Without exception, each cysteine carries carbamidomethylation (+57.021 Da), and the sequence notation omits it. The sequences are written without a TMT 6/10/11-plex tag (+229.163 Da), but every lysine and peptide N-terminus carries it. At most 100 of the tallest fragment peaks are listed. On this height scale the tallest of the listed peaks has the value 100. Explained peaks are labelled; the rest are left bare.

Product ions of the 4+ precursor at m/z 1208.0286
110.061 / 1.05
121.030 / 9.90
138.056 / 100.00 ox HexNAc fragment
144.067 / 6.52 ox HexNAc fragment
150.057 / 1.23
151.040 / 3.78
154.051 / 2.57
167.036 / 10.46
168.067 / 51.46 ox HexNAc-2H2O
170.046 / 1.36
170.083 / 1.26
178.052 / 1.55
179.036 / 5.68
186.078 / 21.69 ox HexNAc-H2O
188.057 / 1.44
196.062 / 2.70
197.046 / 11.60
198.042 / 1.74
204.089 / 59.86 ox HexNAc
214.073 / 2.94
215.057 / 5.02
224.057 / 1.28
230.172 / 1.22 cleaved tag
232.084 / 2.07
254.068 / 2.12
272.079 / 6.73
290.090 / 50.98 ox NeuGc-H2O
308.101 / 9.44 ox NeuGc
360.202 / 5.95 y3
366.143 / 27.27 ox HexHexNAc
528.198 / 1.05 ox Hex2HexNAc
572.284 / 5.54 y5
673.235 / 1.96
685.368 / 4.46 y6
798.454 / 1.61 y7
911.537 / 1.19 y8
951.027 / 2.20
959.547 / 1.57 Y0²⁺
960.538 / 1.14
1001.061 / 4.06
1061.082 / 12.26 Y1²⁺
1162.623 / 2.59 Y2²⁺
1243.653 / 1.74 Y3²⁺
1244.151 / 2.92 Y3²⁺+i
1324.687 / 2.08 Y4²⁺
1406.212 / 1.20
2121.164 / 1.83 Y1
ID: YTGNASALLILPDQGR carrying about 2910 Da of N-glycan of unsettled composition, taking the precursor as the M+1 isotope peak [strong, 90%]
Precursor neutral mass: 4828.085 Da

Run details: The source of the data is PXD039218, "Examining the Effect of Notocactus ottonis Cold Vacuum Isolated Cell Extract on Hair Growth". Sample details: organism: Mus musculus; material: skin; treatment: vehicle (propylene glycol, ethanol, water); time: 1 week; fraction: 4. The digesting enzyme was trypsin. Precursors were fragmented using HCD; instrument: Q Exactive.